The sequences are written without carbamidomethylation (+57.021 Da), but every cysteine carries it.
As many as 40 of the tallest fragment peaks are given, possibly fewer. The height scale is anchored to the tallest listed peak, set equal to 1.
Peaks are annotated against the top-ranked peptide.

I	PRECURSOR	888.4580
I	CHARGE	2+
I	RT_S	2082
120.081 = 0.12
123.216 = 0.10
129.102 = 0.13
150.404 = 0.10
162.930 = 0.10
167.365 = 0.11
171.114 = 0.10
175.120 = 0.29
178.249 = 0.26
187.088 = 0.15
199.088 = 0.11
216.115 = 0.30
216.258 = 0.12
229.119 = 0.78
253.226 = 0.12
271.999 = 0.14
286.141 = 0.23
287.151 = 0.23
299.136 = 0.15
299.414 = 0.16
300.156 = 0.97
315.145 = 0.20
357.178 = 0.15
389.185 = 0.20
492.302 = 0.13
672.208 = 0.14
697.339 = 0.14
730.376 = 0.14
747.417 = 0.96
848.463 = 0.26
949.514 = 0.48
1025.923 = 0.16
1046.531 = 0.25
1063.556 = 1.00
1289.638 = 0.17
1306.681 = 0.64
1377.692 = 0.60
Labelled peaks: none
Top candidate: not identified

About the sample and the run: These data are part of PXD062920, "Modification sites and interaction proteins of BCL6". The sample material stems from Homo sapiens. Proteins were digested with trypsin. These are HCD spectra acquired on Orbitrap Fusion Lumos.